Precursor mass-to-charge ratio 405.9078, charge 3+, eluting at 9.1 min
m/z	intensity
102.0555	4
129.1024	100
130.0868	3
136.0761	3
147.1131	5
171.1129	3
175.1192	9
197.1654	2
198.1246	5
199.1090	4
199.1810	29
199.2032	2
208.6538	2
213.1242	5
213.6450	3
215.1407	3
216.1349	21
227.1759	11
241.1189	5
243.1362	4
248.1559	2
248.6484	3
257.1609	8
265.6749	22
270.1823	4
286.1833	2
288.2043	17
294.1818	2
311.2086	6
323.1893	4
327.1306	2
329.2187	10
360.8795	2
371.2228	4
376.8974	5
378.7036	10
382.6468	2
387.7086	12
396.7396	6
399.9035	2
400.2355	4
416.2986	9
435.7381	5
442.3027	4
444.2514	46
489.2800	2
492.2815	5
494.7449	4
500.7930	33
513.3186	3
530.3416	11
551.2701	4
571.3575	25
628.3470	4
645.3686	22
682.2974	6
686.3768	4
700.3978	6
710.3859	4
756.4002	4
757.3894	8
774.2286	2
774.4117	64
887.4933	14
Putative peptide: SKIIEDNKIR (prob. 99%)
Modified residues: none | Elemental formula: C52H94N16O17 | Calculated monoisotopic mass: 1214.6983 Da | Intensity explained: 67% | Backbone bonds with an ion: 9 of 9 | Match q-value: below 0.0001 | Neutral mass: 1214.702 Da
Assigned peaks:
102.0555 → immonium E
175.1192 → y1
198.1246 → b2-H2O
199.1090 → b2-NH3
199.1810 → II-CO internal
208.6538 → y3²⁺
215.1407 → IE-CO internal
216.1349 → b2
227.1759 → II internal
243.1362 → IE internal
257.1609 → y4-NH3²⁺
265.6749 → y4²⁺
288.2043 → y2
311.2086 → b3-H2O
323.1893 → y5²⁺
329.2187 → b3
376.8974 → y9³⁺
378.7036 → y6-H2O²⁺
387.7086 → y6²⁺
399.9035 → precursor-H2O³⁺
400.2355 → precursor-NH3³⁺
416.2986 → y3
435.7381 → y7-NH3²⁺
442.3027 → b4
444.2514 → y7²⁺
492.2815 → y8-NH3²⁺
500.7930 → y8²⁺
513.3186 → y4-NH3
530.3416 → y4
628.3470 → y5-NH3
645.3686 → y5
686.3768 → b6
756.4002 → y6-H2O
757.3894 → y6-NH3
774.4117 → y6
887.4933 → y7

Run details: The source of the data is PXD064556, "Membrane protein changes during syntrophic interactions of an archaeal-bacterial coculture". The study's record names Nitratidesulfovibrio vulgaris str. Hildenborough and Methanococcus maripaludis S2. Sample conditions: treatment: monoculture; material: whole cells; medium: CCMA medium, anaerobic, 37 °C; time: stationary phase. Protein cleavage by trypsin. Fragment spectra were generated by HCD and measured on Orbitrap Exploris 480.